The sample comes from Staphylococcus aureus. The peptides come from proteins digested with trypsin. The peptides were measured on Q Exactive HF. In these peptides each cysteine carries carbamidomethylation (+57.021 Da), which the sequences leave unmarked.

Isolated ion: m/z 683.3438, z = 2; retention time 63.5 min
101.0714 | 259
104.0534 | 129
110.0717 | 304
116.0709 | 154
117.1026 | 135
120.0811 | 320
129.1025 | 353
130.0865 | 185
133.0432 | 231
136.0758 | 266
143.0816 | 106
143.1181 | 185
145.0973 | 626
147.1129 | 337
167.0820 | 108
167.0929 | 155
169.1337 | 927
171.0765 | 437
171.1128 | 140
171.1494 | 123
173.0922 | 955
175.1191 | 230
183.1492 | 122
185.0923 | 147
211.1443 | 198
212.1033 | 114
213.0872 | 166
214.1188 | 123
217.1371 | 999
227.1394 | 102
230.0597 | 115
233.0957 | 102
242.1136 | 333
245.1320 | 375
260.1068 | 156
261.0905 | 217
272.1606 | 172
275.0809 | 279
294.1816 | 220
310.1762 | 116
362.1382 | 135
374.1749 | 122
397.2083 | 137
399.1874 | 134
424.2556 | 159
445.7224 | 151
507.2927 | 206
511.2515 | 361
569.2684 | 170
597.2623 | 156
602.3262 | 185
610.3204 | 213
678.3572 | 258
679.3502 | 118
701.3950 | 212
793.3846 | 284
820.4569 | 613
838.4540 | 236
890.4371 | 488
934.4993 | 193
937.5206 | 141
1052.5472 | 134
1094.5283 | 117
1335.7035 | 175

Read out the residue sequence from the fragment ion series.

At charge 2+, a precursor m/z of 683.3438 gives a neutral mass of 1364.673 Da.

y ions read from the C-terminal end; the starting point is water plus a proton (19.018):
y1 147.1129: +128.0951 = K
y2 310.1762: +163.0633 = Y
y3 397.2083: +87.0321 = S
y4 511.2515: +114.0432 = N
y5 610.3204: +99.0689 = V
y7 820.4569: +210.1365 = a gap consistent with L/I + P
y8 934.4993: +114.0424 = N
y9 1094.5283: +160.0290 = C(+57.02)
From the final y ion to the full peptide (MH+): 271.15 = an open gap

b series read N-terminus first; origin at a proton (1.007):
b2 173.0922: +172.0849 = a gap consistent with A + T
b3 272.1606: +99.0684 = V

Combined: [gap 172.0849]VCN[gap 210.1365]VNSYK. These steps give only the mass of each gap.

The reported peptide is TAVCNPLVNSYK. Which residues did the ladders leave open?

172.0849 Da is TA, whose residues add up to 172.085.
210.1365 Da is PL, whose residues add up to 210.137.
Peptide mass: 1364.676 Da (calculated).

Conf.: 99%
Fragment ions: 129.1025 is y1-H2O+, 130.0865 is y1-NH3+, 133.0432 is C(cam) immonium, 136.0758 is Y immonium, 145.0973 is a2+, 147.1129 is y1+, 173.0922 is b2+, 272.1606 is b3+, 310.1762 is y2+, 397.2083 is y3+, 424.2556 is NPLV internal, 511.2515 is y4+, 610.3204 is y5+, 820.4569 is y7+, 934.4993 is y8+, 1094.5283 is y9+